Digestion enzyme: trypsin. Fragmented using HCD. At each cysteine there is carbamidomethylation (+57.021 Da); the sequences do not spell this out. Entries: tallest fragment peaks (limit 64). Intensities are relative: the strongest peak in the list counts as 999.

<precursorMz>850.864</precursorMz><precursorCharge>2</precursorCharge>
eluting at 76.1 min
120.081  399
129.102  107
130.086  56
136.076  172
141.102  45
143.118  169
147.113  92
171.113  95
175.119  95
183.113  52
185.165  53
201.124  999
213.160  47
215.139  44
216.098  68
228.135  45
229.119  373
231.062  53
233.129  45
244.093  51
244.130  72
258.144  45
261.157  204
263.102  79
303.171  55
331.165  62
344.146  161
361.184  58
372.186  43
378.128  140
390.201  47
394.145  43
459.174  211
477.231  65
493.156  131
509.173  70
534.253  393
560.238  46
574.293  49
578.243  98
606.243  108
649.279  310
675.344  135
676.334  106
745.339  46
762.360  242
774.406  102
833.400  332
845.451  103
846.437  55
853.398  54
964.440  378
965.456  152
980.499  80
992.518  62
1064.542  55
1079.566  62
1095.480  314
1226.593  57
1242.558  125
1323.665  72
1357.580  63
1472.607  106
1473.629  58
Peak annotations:
147.113 y1
261.157 y2
390.201 y3
477.231 y4
534.253 y5
649.279 y6
762.360 y7
833.400 y8
964.440 y9
1095.480 y10
1242.558 y11
1357.580 y12
1472.607 y13
229.119 b2
344.146 b3
459.174 b4
606.243 b5
129.102 y1-H2O
130.086 y1-NH3
244.130 y2-NH3
372.186 y3-H2O
745.339 y7-NH3
201.124 a2
578.243 a5
216.098 EN-CO internal
231.062 DD internal
244.093 EN internal
263.102 DF internal
378.128 DDF internal
394.145 DFM internal
509.173 DDFM internal
120.081 imm. F
Sequences that fit:
  DIDDFMMALDGSENK	99%
Modified residues: none; Chemical formula: C70H109N17O28S2; Explained intensity: 70%; Backbone bonds with an ion: 13 of 14; Residues the ladder does not order: D1-I2